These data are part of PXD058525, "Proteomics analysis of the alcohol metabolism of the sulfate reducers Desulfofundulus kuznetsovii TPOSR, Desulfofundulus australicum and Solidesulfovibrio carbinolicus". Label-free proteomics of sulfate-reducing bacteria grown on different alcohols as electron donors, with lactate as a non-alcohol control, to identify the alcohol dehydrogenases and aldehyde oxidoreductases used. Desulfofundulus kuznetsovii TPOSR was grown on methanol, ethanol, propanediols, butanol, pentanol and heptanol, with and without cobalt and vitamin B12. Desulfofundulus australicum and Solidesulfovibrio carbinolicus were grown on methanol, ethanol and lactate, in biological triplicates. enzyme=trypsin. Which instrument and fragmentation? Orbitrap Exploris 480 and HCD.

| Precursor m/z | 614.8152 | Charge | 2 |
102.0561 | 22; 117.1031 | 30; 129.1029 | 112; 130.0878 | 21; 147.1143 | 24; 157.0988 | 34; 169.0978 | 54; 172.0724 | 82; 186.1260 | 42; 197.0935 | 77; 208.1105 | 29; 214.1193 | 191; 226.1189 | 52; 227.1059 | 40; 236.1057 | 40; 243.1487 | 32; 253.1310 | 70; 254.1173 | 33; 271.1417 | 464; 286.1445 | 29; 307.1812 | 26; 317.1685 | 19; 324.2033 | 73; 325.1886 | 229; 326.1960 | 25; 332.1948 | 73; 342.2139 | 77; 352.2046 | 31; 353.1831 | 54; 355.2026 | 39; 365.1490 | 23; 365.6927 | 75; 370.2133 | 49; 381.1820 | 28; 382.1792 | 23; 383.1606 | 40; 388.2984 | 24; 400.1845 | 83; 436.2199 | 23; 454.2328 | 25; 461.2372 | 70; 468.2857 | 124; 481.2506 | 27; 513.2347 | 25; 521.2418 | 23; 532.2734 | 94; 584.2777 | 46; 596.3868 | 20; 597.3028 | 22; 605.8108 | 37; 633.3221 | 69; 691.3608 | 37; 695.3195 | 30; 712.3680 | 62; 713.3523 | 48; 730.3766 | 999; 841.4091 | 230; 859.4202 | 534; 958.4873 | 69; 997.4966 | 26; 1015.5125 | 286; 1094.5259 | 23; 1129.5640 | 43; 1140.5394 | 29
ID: VNGVEPTAENAK [99%]
Precursor error: +5.1 ppm
Protein match: Phosphate-binding protein (C3Y92_03205, A0A4P6HGM9)
Location: 209-220
Measured neutral mass: 1227.616 Da
Order not fixed by the main ion series: N10-A11
Ion assignments: 102.0561 E immonium; 129.1029 y1-H2O; 130.0878 y1-NH3; 147.1143 y1; 157.0988 internal GV; 172.0724 internal NG; 186.1260 a2; 197.0935 b2-NH3; 214.1193 b2; 227.1059 internal EP; 243.1487 a3; 253.1310 b3-H2O; 254.1173 b3-NH3; 271.1417 b3; 317.1685 y6²⁺; 332.1948 y3; 342.2139 a4; 352.2046 b4-H2O; 353.1831 b4-NH3; 365.6927 y7²⁺; 370.2133 b4; 400.1845 internal NGVE; 461.2372 y4; 481.2506 b5-H2O; 513.2347 internal PTAEN; 532.2734 y5; 605.8108 p-H2O²⁺; 633.3221 y6; 712.3680 y7-H2O; 713.3523 y7-NH3; 730.3766 y7; 841.4091 y8-H2O; 859.4202 y8; 958.4873 y9; 997.4966 y10-H2O; 1015.5125 y10; 1129.5640 y11